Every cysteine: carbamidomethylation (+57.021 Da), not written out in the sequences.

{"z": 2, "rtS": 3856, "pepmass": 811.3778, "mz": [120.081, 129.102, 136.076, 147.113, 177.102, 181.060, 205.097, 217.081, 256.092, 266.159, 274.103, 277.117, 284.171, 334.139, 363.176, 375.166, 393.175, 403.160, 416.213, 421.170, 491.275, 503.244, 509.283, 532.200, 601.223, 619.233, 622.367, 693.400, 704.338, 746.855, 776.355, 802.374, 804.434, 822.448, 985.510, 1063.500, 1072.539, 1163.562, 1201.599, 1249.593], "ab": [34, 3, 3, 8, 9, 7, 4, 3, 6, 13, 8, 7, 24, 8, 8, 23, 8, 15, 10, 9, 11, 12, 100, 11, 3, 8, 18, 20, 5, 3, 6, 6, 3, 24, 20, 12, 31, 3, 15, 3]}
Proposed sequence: ESGFESYEALPQHK
Conf.: very high, 99%
Competing matches: -
Formula: C72H104N18O25; Cleavages seen: 12 of 13; Source protein: DNA (cytosine-5)-methyltransferase 1 (DNMT1, P26358); Protein positions: 393-406; Measured neutral mass: 1620.741 Da; Stretches of unproven order: P11-Q12
Annotated peaks: 120.081 imm(F), 129.102 y1-H2O, 136.076 imm(Y), 147.113 y1, 177.102 int GF-CO, 205.097 int GF, 217.081 b2, 256.092 b3-H2O, 266.159 y2-H2O, 274.103 b3, 277.117 int FE, 284.171 y2, 334.139 int GFE, 363.176 int PQH, 393.175 a4, 403.160 b4-H2O, 421.170 b4, 491.275 y4-H2O, 509.283 y4, 532.200 b5-H2O, 619.233 b6-H2O, 622.367 y5, 693.400 y6, 746.855 y13 2+, 802.374 precursor-H2O 2+, 804.434 y7-H2O, 822.448 y7, 985.510 y8, 1072.539 y9

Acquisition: Sample source (organism): Homo sapiens. The sample: strain: K562; treatment: none (nuclear proteome); extract: nuclear extract, FASP digest; method: label-free, SAX fractionation; fraction: SAX pH 6. How were the ions fragmented? By HCD.